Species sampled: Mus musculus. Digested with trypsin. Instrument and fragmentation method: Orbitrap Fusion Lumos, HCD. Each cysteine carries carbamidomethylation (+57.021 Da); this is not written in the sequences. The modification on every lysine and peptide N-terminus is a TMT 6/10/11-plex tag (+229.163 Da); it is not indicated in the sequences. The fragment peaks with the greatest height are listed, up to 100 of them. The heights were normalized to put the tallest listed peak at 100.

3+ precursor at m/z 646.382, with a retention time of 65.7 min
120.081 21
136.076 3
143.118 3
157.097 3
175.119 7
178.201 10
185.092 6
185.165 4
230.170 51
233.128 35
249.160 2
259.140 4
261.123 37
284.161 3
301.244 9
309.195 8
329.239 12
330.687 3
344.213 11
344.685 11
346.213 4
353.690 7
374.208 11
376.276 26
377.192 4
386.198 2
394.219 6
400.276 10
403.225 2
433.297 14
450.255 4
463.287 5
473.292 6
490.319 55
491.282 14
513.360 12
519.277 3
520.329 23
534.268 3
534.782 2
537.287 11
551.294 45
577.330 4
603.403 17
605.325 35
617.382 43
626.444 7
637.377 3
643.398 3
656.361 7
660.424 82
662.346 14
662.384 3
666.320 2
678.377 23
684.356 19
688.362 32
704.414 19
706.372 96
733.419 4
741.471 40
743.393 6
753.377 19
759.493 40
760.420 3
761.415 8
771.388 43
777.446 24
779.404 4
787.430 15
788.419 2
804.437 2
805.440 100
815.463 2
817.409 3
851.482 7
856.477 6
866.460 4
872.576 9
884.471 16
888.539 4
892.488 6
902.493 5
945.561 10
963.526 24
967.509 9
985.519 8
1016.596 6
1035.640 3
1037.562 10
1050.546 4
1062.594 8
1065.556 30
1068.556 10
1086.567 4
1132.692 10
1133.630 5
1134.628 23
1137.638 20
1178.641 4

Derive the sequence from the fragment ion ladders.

With a charge of 3+, the precursor at m/z 646.382 amounts to 1936.124 Da as a neutral molecule.

y ions read from the C-terminal end; the starting point is water plus a proton (19.018):
y1 376.276: +357.258 = K(+229.16)
y2 490.319: +114.043 = N
y3 603.403: +113.084 = L/I
y4 660.424: +57.021 = G
y5 759.493: +99.069 = V
y6 872.576: +113.083 = L/I
y7 1035.640: +163.064 = Y
y8 1132.692: +97.052 = P
Step from the last y ion to MH+: 804.44 = an open gap

We read the b series from the N-terminus, starting from a proton (1.007):
b1 344.213: +343.206 = N with the terminal +229.16
b2 491.282: +147.069 = F
b3 605.325: +114.043 = N
b4 706.372: +101.047 = T
b5 805.440: +99.068 = V
b6 902.493: +97.053 = P
b7 1065.556: +163.063 = Y
b8 1178.641: +113.085 = L/I

This spectrum was matched to NFNTVPYIVGINK, which has a computed mass of 1936.119 Da. Telling L from I takes more than these masses.

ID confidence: 0.99
Annotation:
120.081: F immonium
136.076: Y immonium
157.097: int VG
230.170: tag ion
233.128: int PY-28
261.123: int PY
344.213: b1
374.208: int PYI
376.276: y1
463.287: a2
473.292: y2-17
490.319: y2
491.282: b2
577.330: a3
603.403: y3
605.325: b3
643.398: y4-17
660.424: y4
678.377: a4
688.362: b4-18
706.372: b4
759.493: y5
777.446: a5
787.430: b5-18
788.419: b5-17
805.440: b5
872.576: y6
902.493: b6
1035.640: y7
1037.562: a7
1065.556: b7
1132.692: y8
1178.641: b8
Likely interfering peptide: GYSFSLTTFSPSGK [z=3] - y2 433.297, b2 450.255, y3 520.329, b3 537.287, y4 617.382, b4 684.356, y5 704.414, b5 771.388, y6 851.482, b6 884.471, b7 985.519, b8 1086.567